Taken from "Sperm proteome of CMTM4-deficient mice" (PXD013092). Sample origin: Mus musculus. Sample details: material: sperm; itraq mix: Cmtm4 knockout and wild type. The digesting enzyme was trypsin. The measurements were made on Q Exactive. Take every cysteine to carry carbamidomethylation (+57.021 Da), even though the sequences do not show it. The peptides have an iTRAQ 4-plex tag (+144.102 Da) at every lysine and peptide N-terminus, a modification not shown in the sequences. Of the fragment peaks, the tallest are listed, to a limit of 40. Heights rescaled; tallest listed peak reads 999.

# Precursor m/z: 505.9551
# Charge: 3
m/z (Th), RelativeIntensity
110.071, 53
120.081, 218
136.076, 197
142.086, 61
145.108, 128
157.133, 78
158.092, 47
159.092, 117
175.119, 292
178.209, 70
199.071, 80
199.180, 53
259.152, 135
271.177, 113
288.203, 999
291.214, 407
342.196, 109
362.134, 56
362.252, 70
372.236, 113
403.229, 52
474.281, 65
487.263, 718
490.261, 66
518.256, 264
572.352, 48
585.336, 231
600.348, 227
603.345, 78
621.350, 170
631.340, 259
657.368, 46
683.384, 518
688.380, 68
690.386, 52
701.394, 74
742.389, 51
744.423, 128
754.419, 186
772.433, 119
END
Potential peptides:
* NIDLTAIIS[Formyl]DLR: 0.90
Formula: C63[13C]3H114N17[15N]O22 | Monoisotopic mass: 1514.8426 Da | Mass error: +0.6 ppm | Intensity explained: 65% | Bonds covered: 11 of 11 | Measured neutral mass: 1514.843 Da | Order taken from the database: none
Marked peaks: 175.119 y(1) | 288.203 y(2) | 403.229 y(3) | 518.256 y(4) | 631.340 y(5) | 744.423 y(6) | 259.152 b(1) | 372.236 b(2) | 487.263 b(3) | 600.348 b(4) | 701.394 b(5) | 772.433 b(6) | 158.092 y(1)-NH3 | 271.177 y(2)-NH3 | 683.384 b(5)-H2O | 754.419 b(6)-H2O | 572.352 a(4) | 145.108 intact tag